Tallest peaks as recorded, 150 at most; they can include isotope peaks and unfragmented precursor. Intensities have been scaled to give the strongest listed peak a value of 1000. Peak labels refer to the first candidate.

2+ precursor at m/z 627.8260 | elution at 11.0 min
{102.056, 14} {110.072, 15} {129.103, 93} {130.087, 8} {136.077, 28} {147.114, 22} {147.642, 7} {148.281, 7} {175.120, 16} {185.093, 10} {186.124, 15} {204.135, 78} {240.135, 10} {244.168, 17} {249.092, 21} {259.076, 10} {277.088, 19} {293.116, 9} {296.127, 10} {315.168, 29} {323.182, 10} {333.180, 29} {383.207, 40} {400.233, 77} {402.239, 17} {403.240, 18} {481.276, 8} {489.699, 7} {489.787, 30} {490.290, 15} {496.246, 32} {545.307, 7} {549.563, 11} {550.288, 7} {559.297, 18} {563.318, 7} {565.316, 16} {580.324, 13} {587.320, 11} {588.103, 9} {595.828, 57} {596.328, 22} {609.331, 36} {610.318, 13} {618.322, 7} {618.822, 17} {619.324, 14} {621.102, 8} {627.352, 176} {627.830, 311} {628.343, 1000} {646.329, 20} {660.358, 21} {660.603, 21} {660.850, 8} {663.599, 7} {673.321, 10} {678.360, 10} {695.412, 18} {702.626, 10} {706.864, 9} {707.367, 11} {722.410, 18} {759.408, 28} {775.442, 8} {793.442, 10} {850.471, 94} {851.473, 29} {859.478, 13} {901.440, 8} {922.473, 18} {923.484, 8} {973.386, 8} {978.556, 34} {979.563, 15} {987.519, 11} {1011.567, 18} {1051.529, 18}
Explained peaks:
m/z 147.114: y1 +K
m/z 204.135: y2 +G
m/z 333.180: y3 +E
m/z 496.246: y4 +Y
m/z 609.331: y5 +L
m/z 722.410: y6 +L
m/z 793.442: y7 +A
m/z 850.471: y8 +G
m/z 978.556: y9 +K
m/z 489.787: y9(2+)
m/z 277.088: b2 +M(ox)E
m/z 646.329: b6
m/z 759.408: b7 +L
m/z 922.473: b8 +Y
m/z 1051.529: b9 +E
m/z 129.103: y1-H2O
m/z 130.087: y1-NH3
m/z 186.124: y2-H2O
m/z 315.168: y3-H2O
m/z 775.442: y7-H2O
m/z 481.276: y9-NH3(2+)
m/z 545.307: y10-H2O(2+)
m/z 259.076: b2-H2O
m/z 695.412: b7-CH4SO
m/z 987.519: b9-CH4SO
m/z 249.092: a2
m/z 595.828: p-CH4SO(2+)
m/z 618.822: p-H2O(2+)
m/z 627.830: p(2+)
m/z 293.116: int YE
m/z 102.056: imm. E
m/z 136.077: imm. Y
m/z 490.290: y9(2+) 13C
m/z 596.328: p-CH4SO(2+) 13C
m/z 619.324: p-H2O(2+) 13C
m/z 851.473: y8 13C
m/z 923.484: b8 13C
m/z 979.563: y9 13C
Possible peptides:
1. M(ox)EKGALLYEGK (99%)
Mods: oxidation on M1; Chemical formula: C55H91N13O18S; Mass error: +3.9 ppm; Share of listed intensity explained: 42%; Species: Acididesulfobacillus acetoxydans; Order taken from the database: M1-E2

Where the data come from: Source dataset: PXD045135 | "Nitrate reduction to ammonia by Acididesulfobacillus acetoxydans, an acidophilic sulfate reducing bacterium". Organism: Acididesulfobacillus acetoxydans. Experimental condition: strain: DSM 29876; material: cells; medium: anoxic basal medium with glycerol and yeast extract; time: mid-exponential phase; treatment: sulfate as electron acceptor (20 mM sulfate). The sample was digested using trypsin. Tandem mass spectra were obtained on Orbitrap Exploris 480 by means of HCD fragmentation.